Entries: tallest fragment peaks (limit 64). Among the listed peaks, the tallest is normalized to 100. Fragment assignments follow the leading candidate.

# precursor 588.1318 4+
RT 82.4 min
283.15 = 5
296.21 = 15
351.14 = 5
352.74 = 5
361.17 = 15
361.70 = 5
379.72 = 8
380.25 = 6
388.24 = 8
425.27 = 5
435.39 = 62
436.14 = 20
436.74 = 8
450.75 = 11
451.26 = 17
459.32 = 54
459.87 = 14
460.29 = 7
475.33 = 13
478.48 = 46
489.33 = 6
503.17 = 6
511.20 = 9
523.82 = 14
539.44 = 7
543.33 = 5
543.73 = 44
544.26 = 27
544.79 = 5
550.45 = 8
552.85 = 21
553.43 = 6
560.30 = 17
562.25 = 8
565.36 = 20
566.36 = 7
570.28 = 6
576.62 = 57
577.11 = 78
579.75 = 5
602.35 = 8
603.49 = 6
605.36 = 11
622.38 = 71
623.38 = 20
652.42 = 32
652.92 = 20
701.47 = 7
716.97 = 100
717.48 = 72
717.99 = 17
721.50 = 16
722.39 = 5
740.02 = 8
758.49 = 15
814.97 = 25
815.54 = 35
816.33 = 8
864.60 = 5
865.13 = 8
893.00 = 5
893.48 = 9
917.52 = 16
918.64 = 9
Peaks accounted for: 283.15 (y2^2) | 451.26 (y1) | 459.32 (y6^2) | 489.33 (b2) | 523.82 (y7^2) | 565.36 (y2) | 566.36 (y2 isotope) | 602.35 (b3) | 605.36 (y3-17) | 622.38 (y3) | 623.38 (y3 isotope) | 652.42 (b7^2) | 701.47 (b4) | 716.97 (b8^2) | 721.50 (y4) | 722.39 (y4 isotope) | 740.02 (y8^2) | 758.49 (b5) | 814.97 (b10^2) | 864.60 (b11^2) | 893.48 (b12^2) | 917.52 (y6) | 918.64 (y6 isotope)
Sequence: [TMTpro]-ALLVGLK[TMTpro]EPVVGNK[TMTpro] 0.99
Formula: C90[13C]21H192N20[15N]6O27; Monoisotopic mass: 2348.4977 Da; Mass error: +0.2 ppm; Intensity explained: 40%; Cleavages seen: 11 of 13; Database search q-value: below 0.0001; Taxon: Streptomyces formicae; Measured neutral mass: 2348.498 Da; Order not shown by the fragments: A1-L2, P9-V10

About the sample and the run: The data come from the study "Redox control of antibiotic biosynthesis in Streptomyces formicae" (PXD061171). Sampled organism(s): Streptomyces formicae. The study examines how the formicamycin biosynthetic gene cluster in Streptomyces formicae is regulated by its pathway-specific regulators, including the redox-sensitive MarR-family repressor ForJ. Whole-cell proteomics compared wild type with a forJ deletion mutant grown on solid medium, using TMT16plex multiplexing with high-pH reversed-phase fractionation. The sample: material: whole-cell biomass; medium: SFM agar; time: 5 days growth. Digest: trypsin. Recorded with CID fragmentation (instrument: Orbitrap Eclipse). Low-resolution MS/MS; allow 0.5 m/z on fragment masses.